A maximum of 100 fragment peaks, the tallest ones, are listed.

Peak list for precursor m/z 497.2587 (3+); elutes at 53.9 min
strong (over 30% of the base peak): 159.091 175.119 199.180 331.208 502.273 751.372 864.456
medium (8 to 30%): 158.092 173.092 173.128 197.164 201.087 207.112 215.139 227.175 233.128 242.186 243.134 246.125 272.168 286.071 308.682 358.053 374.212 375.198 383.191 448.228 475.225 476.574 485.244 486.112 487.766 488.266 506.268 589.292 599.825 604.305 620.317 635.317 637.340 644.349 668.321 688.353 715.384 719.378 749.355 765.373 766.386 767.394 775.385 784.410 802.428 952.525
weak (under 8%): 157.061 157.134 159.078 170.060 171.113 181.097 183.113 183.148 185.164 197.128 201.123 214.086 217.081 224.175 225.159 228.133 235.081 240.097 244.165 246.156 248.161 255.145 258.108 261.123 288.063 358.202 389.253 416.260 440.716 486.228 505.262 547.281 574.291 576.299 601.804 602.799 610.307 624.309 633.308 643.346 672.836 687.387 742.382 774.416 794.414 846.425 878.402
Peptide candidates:
  YQRPVASWQQAR - 0.99
Modified residues: none | Chemical formula: C66H100N22O18 | Calculated monoisotopic mass: 1488.7586 Da | Matched intensity: 23% | Backbone bonds with an ion: 9 of 11 | Protein match: 3-keto-5-aminohexanoate cleavage protein (SPOA0042, Q5LLI5) | Location: 261-272 | Precursor neutral mass: 1488.754 Da | Residues the ladder does not order: Y1-Q2, P4-V5
Marked peaks:
| m/z | ion |
|---|---|
| 175.119 | y1 |
| 159.091 | imm W |
| 502.273 | y4 |
| 374.212 | y3 |
| 485.244 | y4-NH3 |
| 802.428 | b7 |
| 688.353 | y5 |
| 158.092 | y1-NH3 |
| 715.384 | b6 |
| 775.385 | y6 |
| 448.228 | b3 |
| 784.410 | b7-H2O |
| 644.349 | b5 |
| 599.825 | y10²⁺ |
| 246.156 | y2 |
| 358.202 | b6²⁺ |
| 846.425 | y7 |

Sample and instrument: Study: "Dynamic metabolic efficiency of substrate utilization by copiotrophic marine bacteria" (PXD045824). Species in the dataset: Alteromonas macleodii and Ruegeria pomeroyi DSS-3. Digestion: trypsin. Instrument: Orbitrap Fusion.